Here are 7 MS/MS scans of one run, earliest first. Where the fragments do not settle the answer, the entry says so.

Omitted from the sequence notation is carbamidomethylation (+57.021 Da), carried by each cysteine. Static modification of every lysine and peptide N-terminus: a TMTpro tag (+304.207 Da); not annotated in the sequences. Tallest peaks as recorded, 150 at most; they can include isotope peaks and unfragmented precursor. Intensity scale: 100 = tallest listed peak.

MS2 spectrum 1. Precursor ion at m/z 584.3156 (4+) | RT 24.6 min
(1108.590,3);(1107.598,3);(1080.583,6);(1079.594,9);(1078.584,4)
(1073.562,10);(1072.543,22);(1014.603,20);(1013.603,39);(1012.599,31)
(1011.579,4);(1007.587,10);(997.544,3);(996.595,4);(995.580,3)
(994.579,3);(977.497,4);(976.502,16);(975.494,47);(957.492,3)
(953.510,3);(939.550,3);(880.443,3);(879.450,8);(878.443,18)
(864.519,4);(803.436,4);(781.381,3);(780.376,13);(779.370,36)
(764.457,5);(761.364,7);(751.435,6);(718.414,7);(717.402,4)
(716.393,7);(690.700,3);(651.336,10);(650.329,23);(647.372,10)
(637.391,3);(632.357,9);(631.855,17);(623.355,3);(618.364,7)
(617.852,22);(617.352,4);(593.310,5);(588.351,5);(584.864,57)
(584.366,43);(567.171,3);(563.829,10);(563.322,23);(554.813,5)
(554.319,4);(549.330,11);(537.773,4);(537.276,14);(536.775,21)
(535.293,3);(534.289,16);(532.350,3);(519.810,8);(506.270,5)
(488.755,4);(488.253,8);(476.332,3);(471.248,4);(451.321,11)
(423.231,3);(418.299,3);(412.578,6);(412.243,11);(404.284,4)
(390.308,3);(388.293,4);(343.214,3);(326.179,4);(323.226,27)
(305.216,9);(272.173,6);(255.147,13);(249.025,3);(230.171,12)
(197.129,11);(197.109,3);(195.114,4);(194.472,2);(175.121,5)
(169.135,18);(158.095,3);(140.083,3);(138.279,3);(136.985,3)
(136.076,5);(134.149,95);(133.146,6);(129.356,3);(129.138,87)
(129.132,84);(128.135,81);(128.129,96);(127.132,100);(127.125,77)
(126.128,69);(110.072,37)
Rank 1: unassigned

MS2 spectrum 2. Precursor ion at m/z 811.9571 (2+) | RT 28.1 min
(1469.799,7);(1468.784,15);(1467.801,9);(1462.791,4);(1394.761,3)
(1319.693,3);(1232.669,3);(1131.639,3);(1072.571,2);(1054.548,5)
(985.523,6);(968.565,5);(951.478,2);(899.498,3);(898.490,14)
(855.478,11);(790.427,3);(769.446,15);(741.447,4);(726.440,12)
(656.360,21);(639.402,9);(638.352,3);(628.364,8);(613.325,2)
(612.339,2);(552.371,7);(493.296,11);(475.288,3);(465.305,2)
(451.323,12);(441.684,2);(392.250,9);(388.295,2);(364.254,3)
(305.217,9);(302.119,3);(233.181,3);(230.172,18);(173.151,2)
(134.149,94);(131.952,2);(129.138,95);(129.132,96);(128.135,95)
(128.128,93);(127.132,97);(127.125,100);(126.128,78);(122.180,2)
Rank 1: no confident match

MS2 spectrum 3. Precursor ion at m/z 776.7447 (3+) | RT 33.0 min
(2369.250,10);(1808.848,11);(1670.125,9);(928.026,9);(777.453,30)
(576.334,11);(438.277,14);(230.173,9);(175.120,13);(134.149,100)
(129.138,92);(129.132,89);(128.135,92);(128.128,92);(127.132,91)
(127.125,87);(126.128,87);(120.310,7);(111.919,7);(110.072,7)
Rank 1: unknown

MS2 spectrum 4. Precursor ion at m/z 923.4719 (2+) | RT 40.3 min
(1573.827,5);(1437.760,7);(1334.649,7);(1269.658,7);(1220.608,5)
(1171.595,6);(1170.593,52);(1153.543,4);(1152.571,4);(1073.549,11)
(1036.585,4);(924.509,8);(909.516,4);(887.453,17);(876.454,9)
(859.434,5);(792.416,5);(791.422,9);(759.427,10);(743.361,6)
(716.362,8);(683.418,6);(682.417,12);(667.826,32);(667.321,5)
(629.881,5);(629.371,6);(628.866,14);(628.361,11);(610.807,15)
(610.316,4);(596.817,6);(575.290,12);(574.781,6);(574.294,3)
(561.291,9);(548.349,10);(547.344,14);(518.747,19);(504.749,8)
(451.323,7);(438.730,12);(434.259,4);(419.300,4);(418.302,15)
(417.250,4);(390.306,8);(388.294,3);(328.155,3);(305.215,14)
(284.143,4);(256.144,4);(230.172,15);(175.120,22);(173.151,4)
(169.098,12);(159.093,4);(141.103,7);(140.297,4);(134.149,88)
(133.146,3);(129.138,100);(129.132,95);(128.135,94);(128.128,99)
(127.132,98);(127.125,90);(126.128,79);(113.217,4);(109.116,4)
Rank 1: unidentified

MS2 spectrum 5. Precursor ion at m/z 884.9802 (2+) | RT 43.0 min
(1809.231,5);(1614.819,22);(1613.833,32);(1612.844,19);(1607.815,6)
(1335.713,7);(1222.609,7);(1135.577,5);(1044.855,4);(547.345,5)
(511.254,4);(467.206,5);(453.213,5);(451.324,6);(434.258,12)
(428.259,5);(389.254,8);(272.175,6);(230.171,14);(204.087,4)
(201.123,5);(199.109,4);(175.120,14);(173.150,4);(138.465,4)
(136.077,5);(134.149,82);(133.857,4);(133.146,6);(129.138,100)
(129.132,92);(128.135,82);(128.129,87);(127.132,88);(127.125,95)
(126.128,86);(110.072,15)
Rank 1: ELSSCASVLELTR - 90%
Elemental formula: C68[13C]7H130N18[15N]2O26S
Protein's organism: Mus musculus
Peak labels:
- 175.120: y1
- 389.254: y3
- 1135.577: y10
- 1222.609: y11
- 1335.713: y12
- 434.258: b1
- 547.345: b2
- 126.128: reporter ion
- 127.125: reporter ion
- 127.132: reporter ion
- 128.129: reporter ion
- 128.135: reporter ion
- 129.132: reporter ion
- 129.138: reporter ion
- 133.146: reporter ion
- 134.149: reporter ion

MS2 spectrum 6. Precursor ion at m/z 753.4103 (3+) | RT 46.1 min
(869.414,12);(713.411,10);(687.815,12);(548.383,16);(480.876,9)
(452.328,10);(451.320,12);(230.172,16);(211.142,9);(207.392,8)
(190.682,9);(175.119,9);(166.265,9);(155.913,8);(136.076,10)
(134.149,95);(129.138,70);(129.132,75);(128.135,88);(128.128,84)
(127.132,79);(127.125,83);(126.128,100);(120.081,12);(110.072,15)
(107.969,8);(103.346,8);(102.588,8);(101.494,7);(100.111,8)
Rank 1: no reliable match

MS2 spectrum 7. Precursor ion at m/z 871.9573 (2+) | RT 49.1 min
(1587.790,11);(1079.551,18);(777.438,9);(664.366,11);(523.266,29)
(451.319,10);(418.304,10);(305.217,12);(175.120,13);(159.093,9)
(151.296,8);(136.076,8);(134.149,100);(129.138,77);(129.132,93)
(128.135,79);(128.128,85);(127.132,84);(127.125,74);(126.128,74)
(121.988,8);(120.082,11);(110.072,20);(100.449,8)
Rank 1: LMDLQLSDSNFR - 75%
Peak labels:
- 175.120: y1
- 523.266: y4
- 1079.551: y9
- 418.304: b1
- 664.366: b3
- 777.438: b4
- 120.082: Imm-F
- 305.217: whole tag
- 126.128: reporter ion
- 127.125: reporter ion
- 127.132: reporter ion
- 128.128: reporter ion
- 128.135: reporter ion
- 129.132: reporter ion
- 129.138: reporter ion
- 134.149: reporter ion

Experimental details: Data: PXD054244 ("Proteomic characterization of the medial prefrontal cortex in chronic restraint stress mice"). The sample analysed here came from Mus musculus. The sample: material: medial prefrontal cortex. The digest was prepared with trypsin. The experiment used Orbitrap Fusion Lumos as its mass spectrometer.